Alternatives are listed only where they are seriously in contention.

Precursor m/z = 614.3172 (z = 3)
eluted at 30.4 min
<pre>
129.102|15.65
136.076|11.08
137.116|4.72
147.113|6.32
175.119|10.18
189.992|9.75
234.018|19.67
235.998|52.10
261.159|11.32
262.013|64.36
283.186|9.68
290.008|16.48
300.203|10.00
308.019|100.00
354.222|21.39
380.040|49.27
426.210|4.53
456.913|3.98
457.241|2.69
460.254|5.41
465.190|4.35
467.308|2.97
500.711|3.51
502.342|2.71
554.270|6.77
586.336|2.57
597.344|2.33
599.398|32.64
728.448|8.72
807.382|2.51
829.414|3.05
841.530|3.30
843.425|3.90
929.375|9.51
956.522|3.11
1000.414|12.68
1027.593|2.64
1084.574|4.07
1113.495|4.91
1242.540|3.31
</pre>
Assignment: RGPDQMEDALEPAKKR (firm)
Modifications: none
Chemical formula: C76H129N25O26S
Cleavages seen: 9 of 15
Stretches of unproven order: R1-D4, M6-E7, A13-K15
Peak identities: {"y1 +R": 175.119, "y4 +AKK": 502.342, "y5 +P": 599.398, "y5(2+)": 300.203, "y6 +E": 728.448, "y7 +L": 841.530, "y9 +DA": 1027.593, "b4": 426.210, "b5 +Q": 554.270, "b8 +MED": 929.375, "b8(2+)": 465.190, "b9 +A": 1000.414, "b9(2+)": 500.711, "b10 +L": 1113.495, "b11 +E": 1242.540, "a3": 283.186}

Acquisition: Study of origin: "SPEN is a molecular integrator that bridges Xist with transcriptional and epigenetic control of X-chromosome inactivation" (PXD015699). Species sampled: Mus musculus. Cleaved with trypsin. Instrument: Q Exactive HF-X (fragmentation by HCD).